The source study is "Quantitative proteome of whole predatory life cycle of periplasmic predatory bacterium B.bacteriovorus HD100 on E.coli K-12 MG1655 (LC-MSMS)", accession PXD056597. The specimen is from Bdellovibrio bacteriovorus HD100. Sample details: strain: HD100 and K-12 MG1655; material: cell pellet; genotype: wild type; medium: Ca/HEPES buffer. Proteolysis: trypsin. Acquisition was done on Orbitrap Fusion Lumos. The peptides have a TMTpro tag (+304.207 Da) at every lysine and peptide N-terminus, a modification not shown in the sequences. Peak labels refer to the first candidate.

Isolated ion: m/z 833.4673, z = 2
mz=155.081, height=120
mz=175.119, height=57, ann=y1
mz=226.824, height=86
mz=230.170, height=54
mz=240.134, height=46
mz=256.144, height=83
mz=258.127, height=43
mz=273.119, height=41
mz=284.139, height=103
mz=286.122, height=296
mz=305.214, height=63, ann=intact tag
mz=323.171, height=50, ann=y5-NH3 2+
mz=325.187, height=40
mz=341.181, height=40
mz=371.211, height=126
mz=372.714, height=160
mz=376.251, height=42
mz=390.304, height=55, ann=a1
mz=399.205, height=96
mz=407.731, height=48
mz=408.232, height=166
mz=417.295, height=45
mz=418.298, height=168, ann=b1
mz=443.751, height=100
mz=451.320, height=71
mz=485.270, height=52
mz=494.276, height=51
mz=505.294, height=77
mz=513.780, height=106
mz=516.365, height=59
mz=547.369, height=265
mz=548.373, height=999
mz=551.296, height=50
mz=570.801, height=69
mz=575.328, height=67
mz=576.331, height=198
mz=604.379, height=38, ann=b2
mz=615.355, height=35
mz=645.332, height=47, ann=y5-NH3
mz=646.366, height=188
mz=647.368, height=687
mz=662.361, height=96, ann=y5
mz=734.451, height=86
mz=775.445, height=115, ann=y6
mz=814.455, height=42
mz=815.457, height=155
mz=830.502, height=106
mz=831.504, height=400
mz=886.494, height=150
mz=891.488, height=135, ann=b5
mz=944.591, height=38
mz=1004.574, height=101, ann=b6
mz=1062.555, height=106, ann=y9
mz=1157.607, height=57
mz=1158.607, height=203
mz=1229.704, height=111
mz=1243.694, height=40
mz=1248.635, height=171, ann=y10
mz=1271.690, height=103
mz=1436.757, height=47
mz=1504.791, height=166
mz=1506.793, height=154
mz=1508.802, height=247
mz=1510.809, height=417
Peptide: LWSAEIPNLYR
Estimated confidence: low, 50%
Other candidates: LWSAEIPNIYR [low, 50%]
Precursor neutral mass: 1664.920 Da
Apparently also in the isolation window: AEAAPAATGGGIPGMLPWPK [z=3] - 451.320 [y1], 505.294 [b2], 548.373 [y2], 576.331 [b3], 647.368 [b4], 734.451 [y3], 815.457 [b6], 831.504 [y4], 886.494 [b7], 944.591 [y5], 1158.607 [b11], 1229.704 [y8], 1271.690 [b12]